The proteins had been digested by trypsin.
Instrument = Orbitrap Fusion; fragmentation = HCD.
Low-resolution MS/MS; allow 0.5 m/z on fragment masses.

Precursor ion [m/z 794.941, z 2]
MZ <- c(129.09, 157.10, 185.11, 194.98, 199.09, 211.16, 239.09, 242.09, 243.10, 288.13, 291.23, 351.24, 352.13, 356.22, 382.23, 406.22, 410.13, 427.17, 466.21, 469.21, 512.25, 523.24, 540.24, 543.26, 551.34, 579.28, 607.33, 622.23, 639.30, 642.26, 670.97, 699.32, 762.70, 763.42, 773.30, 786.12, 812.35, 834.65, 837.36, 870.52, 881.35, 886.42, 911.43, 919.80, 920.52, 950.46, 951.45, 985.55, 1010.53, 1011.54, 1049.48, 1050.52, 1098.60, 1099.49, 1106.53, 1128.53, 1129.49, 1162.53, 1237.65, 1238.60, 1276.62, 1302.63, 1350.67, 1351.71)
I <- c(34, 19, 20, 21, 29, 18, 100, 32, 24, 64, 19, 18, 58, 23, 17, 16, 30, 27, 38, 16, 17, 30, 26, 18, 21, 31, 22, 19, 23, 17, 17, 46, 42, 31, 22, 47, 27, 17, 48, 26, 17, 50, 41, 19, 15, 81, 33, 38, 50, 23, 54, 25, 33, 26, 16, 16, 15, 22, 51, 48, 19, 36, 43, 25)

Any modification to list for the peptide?
Yes, as follows: oxidation on M15.

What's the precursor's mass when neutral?
(m/z − 1.00728) × 2 = 1587.867 Da.

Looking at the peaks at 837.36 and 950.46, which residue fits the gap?
Here the gap is 113.10, a match for leucine or isoleucine (L/I) with its residue mass of 113.08.

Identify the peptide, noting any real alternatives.
#1 ALGANLVLTEGAKGM(+15.99)K | 99%

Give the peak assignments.
y9 = 950.46 | y10 = 1049.48 | y8 = 837.36 | parent-H2O++ = 786.12 | y1-H2O = 129.09 | y9 isotope = 951.45 | b3 = 242.09 | b5-NH3 = 410.13 | b6-NH3 = 523.24 | b5 = 427.17 | b6 = 540.24 | y10 isotope = 1050.52 | b7 = 639.30 | y6 = 607.33 | y11 = 1162.53 | b2 = 185.11 | a2 = 157.10 | b7-NH3 = 622.23 | y12 = 1276.62 | y3 = 351.24 | a6 = 512.25